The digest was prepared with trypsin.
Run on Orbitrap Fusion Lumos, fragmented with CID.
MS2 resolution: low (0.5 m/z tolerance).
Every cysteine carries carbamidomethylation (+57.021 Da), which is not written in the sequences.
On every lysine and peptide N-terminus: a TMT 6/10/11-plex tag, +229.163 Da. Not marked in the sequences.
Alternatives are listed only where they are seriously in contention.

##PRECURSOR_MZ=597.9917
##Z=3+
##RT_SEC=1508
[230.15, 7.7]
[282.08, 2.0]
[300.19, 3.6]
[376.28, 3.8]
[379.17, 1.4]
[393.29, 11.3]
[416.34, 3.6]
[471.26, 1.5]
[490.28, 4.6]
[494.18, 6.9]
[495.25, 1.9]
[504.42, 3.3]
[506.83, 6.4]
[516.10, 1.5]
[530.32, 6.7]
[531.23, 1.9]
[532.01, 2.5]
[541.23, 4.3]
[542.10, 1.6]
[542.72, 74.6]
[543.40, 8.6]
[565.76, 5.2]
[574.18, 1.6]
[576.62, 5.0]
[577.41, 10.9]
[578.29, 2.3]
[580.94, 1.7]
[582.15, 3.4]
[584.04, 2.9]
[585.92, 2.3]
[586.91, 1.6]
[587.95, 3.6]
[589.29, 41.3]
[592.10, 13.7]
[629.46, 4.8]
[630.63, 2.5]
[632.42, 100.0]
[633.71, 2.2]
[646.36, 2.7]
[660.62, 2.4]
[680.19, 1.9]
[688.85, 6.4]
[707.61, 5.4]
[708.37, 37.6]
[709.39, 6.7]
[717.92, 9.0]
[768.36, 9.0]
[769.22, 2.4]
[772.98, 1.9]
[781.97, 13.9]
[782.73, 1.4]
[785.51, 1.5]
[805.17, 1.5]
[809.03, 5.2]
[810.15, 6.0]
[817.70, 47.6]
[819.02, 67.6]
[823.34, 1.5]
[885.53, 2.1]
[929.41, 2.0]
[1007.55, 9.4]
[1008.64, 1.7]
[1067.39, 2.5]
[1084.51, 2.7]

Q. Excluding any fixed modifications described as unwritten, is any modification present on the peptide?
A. No modification to report.

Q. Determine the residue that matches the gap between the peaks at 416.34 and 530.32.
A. The separation is 113.98, consistent with asparagine (N) at residue mass 114.04.

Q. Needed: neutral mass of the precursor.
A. 1790.953 Da, found by subtracting 1.00728 from the m/z and multiplying the difference by 3.

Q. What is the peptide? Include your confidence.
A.
1) WNVRPSDMSNK - 0.99

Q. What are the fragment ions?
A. 376.28 is y1, 393.29 is b4 2+, 416.34 is b1, 490.28 is y2, 504.42 is y7 2+, 530.32 is b2, 531.23 is b2 iso1, 542.72 is b7 2+, 577.41 is y3, 578.29 is y3 iso1, 592.10 is precursor-H2O 3+, 629.46 is b3, 630.63 is b3 iso1, 688.85 is y10 2+, 708.37 is y4, 709.39 is y4 iso1, 768.36 is b4-NH3, 769.22 is b4-NH3 iso1, 1007.55 is y7, 1008.64 is y7 iso1, 1084.51 is b7

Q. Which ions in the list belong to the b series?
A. b1, b2, b3, b4 and b7.

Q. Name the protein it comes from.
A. Tyrosine aminotransferase (Tat, Q8QZR1), residues 41 to 51.